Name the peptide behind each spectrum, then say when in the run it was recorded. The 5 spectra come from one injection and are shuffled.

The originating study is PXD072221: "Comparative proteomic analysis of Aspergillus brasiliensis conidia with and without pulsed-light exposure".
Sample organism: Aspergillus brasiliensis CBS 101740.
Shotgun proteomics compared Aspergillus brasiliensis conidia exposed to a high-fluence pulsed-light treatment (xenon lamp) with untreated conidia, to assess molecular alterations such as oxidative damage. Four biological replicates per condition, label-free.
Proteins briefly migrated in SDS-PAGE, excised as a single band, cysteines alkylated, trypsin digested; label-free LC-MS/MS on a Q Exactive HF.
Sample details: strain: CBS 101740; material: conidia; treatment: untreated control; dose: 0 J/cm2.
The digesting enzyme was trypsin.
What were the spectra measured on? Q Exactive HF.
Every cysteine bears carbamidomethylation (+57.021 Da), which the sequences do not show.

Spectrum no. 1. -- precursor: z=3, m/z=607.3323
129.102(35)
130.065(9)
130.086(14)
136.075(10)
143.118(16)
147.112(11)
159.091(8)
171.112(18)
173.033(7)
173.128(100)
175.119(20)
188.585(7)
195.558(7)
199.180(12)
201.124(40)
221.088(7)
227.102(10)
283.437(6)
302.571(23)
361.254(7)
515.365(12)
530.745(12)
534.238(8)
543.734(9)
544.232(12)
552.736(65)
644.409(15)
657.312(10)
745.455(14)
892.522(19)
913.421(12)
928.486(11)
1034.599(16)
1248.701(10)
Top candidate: SIADGKDVAAFTELVKR (prob. 90%)
Ions assigned: VA-CO internal (143.118), VA internal (171.112), a2 (173.128), y1 (175.119), b2 (201.124), y4 (515.365), y5 (644.409), y6 (745.455), y7 (892.522), b10 (928.486), y9 (1034.599), y11 (1248.701)
RT (min): 53.7

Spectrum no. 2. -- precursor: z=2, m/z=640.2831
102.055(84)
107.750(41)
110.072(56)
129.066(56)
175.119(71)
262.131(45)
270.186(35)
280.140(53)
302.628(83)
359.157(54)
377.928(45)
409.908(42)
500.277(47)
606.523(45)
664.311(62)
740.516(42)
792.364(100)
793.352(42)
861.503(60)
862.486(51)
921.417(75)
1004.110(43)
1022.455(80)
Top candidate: AGETEQQTMER (prob. 99%)
Ions assigned: imm. E (102.055), b2 (129.066), y1 (175.119), b4 (359.157), y5 (664.311), y6 (792.364), y7 (921.417), y8 (1022.455)
RT (min): 7.5

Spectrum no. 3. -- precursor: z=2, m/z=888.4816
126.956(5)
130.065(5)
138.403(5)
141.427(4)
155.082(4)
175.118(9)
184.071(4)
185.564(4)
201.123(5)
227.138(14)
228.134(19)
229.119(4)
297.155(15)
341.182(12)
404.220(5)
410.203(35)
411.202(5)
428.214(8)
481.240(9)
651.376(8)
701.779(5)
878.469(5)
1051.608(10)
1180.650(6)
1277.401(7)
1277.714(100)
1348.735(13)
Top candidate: [Acetyl]-AINSAPESSLLSLLYR (prob. 99%)
Ions assigned: y1 (175.118), SL internal (201.123), b2 (227.138), IN internal (228.134), b3 (341.182), b4-H2O (410.203), b4 (428.214), b5-H2O (481.240), y5 (651.376), y9 (1051.608), y10 (1180.650), y11 (1277.714), y12 (1348.735)
RT (min): 90.4

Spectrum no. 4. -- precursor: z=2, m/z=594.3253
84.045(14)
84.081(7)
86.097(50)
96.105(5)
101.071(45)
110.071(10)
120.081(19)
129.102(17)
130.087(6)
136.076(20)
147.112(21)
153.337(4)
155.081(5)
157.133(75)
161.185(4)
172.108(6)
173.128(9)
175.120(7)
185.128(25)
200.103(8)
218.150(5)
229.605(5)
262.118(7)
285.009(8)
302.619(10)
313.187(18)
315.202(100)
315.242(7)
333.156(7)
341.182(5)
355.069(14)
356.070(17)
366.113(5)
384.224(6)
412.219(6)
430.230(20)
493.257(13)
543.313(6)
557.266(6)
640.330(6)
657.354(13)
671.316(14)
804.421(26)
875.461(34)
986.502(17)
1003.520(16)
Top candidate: ALQAFNLDPAK (prob. 99%)
Ions assigned: imm. Q-NH3 (84.045), imm. K-NH3 (84.081), imm. L/I (86.097), imm. Q (101.071), imm. F (120.081), y1-H2O (129.102), y1-NH3 (130.087), y1 (147.112), a2 (157.133), QA-CO internal (172.108), b2 (185.128), QA internal (200.103), y2 (218.150), FN internal (262.118), b3 (313.187), y3 (315.202), AFN internal (333.156), b4 (384.224), y4-H2O (412.219), y4 (430.230), y9-H2O²⁺ (493.257), y5 (543.313), y6-NH3 (640.330), y6 (657.354), y7 (804.421), y8 (875.461), y9-NH3 (986.502), y9 (1003.520)
RT (min): 51.1

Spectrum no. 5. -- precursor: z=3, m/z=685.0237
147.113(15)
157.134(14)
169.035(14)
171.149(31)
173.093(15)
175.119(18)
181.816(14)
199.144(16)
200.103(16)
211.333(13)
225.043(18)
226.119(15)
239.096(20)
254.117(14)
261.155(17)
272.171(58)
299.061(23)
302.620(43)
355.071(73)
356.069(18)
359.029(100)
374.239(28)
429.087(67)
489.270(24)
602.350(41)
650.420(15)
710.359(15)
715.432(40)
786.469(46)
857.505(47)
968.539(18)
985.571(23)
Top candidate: ATFTYLEGNAQAALLDLNK (prob. 99%)
Ions assigned: y1 (147.113), b2 (173.093), y2 (261.155), y3 (374.239), y4 (489.270), y5 (602.350), y6 (715.432), y7 (786.469), y8 (857.505), y9-NH3 (968.539), y9 (985.571)
RT (min): 80.2